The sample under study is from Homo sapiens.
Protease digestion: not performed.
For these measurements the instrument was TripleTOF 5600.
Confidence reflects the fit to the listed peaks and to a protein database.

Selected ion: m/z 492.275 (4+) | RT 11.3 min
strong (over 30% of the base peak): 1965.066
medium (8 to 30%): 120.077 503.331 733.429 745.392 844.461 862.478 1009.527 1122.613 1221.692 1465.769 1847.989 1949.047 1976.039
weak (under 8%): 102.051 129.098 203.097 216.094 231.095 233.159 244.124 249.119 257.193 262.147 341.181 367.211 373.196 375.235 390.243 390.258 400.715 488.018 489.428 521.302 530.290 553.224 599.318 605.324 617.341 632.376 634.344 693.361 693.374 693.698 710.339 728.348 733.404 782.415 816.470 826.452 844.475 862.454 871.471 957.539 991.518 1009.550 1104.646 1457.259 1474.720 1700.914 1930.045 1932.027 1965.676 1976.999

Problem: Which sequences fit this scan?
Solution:
  KKSGESQVLFETEISRK, probability 0.99

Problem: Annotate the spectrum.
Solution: 129.098: b2^2; 257.193: b2; 367.211: y6^2; 373.196: b7^2; 390.243: y3; 488.018: precursor-NH3^4; 503.331: y4; 530.290: b5; 599.318: b6-H2O; 617.341: b6; 632.376: y5; 728.348: b7-NH3; 733.429: y6; 745.392: b7; 816.470: a8; 826.452: b8-H2O; 844.461: b8; 862.454: y7; 957.539: b9; 991.518: y8-H2O; 1009.527: y8; 1104.646: b10; 1122.613: y9; 1221.692: y10

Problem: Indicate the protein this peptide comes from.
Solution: Heat shock 70 kDa protein 13 (HSPA13, P48723), residues 352 to 368.